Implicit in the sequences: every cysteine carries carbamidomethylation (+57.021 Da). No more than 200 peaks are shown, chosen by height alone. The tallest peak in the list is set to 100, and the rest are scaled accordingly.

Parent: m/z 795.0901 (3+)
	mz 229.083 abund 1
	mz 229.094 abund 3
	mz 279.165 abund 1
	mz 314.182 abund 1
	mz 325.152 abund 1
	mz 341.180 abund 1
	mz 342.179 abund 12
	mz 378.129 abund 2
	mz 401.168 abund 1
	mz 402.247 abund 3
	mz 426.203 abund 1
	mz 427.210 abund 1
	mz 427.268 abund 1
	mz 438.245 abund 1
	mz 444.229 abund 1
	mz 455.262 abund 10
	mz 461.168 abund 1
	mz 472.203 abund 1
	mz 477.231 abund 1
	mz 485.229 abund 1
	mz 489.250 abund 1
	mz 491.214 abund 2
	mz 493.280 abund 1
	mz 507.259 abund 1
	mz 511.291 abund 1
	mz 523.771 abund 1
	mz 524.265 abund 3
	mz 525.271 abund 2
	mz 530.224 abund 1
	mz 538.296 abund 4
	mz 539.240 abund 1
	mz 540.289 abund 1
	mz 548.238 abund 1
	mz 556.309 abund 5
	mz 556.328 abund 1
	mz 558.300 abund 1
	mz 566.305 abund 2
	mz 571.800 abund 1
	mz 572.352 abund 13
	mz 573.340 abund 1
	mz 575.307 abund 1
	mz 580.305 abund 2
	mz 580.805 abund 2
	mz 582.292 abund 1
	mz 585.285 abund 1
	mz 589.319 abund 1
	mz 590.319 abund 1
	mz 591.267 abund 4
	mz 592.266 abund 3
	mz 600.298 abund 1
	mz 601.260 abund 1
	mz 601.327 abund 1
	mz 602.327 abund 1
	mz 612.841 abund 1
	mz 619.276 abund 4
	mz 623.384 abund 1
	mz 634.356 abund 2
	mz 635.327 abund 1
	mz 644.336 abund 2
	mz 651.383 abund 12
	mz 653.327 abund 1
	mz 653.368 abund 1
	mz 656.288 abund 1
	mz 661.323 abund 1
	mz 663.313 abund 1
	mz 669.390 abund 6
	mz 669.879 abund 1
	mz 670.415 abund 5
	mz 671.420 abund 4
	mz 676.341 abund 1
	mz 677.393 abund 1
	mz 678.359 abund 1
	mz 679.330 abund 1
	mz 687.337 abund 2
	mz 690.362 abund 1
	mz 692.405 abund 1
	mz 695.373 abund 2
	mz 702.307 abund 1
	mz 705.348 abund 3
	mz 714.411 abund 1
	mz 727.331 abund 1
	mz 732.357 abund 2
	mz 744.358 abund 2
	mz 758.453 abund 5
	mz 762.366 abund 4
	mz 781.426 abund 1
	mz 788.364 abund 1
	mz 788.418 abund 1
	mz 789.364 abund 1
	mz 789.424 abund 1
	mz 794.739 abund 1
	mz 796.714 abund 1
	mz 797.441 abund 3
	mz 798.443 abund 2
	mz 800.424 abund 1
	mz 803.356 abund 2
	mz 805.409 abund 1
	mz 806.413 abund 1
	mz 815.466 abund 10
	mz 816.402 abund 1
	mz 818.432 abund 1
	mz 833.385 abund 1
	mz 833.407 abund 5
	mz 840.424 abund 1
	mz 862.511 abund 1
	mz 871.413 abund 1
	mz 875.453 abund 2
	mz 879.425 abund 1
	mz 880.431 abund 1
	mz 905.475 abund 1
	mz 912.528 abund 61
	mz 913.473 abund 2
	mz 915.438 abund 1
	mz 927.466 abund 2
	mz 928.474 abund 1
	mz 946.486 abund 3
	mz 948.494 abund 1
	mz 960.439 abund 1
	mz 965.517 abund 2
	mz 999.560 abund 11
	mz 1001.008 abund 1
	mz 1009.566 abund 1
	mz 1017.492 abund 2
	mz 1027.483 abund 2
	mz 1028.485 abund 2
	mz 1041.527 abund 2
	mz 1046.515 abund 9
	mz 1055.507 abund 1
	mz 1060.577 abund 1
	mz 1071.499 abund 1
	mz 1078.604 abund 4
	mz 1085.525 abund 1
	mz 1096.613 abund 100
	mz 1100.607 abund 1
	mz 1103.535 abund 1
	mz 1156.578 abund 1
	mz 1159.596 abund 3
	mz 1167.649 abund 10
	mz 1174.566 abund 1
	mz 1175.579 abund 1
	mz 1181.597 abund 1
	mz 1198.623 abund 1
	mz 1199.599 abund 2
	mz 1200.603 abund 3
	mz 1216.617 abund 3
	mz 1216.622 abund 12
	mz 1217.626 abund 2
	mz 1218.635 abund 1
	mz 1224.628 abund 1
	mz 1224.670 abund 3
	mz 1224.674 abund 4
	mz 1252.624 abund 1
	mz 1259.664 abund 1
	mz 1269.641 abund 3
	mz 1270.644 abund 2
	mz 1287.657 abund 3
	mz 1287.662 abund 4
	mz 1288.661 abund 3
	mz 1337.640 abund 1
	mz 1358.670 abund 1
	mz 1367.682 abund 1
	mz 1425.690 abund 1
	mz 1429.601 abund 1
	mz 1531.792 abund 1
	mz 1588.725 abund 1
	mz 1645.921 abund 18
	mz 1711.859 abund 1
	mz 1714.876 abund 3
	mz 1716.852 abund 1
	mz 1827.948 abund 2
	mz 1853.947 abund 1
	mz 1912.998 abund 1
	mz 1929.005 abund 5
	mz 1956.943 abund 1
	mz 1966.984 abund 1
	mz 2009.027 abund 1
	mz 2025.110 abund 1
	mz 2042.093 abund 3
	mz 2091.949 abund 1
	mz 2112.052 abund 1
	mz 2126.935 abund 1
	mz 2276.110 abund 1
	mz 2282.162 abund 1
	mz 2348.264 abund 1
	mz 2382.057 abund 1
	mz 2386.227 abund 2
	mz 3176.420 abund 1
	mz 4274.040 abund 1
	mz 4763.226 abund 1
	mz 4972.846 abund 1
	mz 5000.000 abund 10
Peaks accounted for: 402.247 y3 +VQR, 572.352 y5 +GL, 758.453 y7 +SV, 815.466 y8 +G, 912.528 y9 +P, 999.560 y10 +S, 1096.613 y11 +P, 1167.649 y12 +A, 1224.670 y13 +G, 612.841 y13++, 1714.876 y17, 1827.948 y18 +I, 1929.005 y19 +T, 2042.093 y20 +I, 229.094 b2 +NN, 342.179 b3 +L, 455.262 b4 +I, 556.309 b5 +T, 669.390 b6 +I, 1046.515 b9 +FDD, 1159.596 b10 +L, 1216.622 b11 +G, 1287.657 b12 +A, 1078.604 y11-H2O, 905.475 y18-H2O++, 325.152 b3-NH3, 538.296 b5-H2O, 651.383 b6-H2O, 913.473 b8-H2O, 1199.599 b11-NH3, 1269.641 b12-H2O, 1367.682 b13-NH3, 314.182 a3, 427.268 a4, 1259.664 a12, 341.180 internal PGSV, 378.129 internal FDD, 401.168 internal DDLG, 477.231 internal TIFD, 491.214 internal IFDD, 511.291 internal PGSVGL, 1200.603 b11-NH3 iso1, 1217.626 b11 iso1, 1218.635 b11 iso2, 1270.644 b12-H2O iso1, 1288.661 b12 iso1
Suggested sequence: NNLITIFDDLGAPSPGSVGLVQR (prob. 99%)
Chemical formula: C105H171N29O34
Calculated mass: 2382.2543 Da
Precursor error: -2.5 ppm
Cleavages seen: 15 of 22
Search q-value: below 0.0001
Order not shown by the fragments: F7-D9, S17-V18, G19-L20, V21-R23

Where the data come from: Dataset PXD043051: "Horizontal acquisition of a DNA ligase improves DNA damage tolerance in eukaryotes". Sampled organism(s): Adineta vaga. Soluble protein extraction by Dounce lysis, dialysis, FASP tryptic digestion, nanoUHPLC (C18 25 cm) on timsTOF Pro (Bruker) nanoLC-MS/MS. Sample details: material: whole animal soluble protein extract. The protein sample was treated with trypsin for digestion. The mass spectrometer used for acquisition was timsTOF Pro.